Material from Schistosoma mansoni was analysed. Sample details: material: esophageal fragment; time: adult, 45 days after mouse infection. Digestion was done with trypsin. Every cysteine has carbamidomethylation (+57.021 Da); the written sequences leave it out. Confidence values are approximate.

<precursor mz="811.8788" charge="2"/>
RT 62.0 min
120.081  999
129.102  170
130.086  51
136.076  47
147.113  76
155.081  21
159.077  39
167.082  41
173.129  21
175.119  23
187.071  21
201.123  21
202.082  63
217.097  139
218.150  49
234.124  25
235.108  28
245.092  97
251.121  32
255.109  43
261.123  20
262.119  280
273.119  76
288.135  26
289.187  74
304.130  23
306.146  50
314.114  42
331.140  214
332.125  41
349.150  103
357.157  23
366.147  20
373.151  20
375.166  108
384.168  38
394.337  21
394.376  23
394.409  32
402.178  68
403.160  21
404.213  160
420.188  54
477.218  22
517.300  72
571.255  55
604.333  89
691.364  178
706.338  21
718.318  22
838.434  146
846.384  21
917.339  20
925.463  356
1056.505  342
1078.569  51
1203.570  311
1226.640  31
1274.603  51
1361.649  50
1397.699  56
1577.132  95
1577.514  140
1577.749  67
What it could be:
#1 FNSAFMSFSSIDAAK [0.99]
Elemental formula: C73H107N17O23S
Calculated mass: 1621.7446 Da
Mass error: -1.0 ppm
Intensity explained: 80%
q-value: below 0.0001
From protein: RRM domain-containing protein (A0A5K4EZF5)
Location: 327-341
Order not fixed by the main ion series: F1-N2
Assignments: 147.113 [y1+], 218.150 [y2+], 289.187 [y3+], 404.213 [y4+], 517.300 [y5+], 604.333 [y6+], 691.364 [y7+], 838.434 [y8+], 925.463 [y9+], 1056.505 [y10+], 1203.570 [y11+], 1274.603 [y12+], 1361.649 [y13+], 262.119 [b2+], 349.150 [b3+], 420.188 [b4+], 129.102 [y1-H2O+], 130.086 [y1-NH3+], 201.123 [y2-NH3+], 245.092 [b2-NH3+], 331.140 [b3-H2O+], 332.125 [b3-NH3+], 402.178 [b4-H2O+], 403.160 [b4-NH3+], 234.124 [a2+], 159.077 [internal SA], 187.071 [internal DA], 202.082 [internal NS], 217.097 [internal SF-H2O], 235.108 [internal SF], 255.109 [internal NSA-H2O], 273.119 [internal NSA], 288.135 [internal SAF-H2O], 306.146 [internal SAF], 366.147 [internal FMS], 120.081 [immonium F]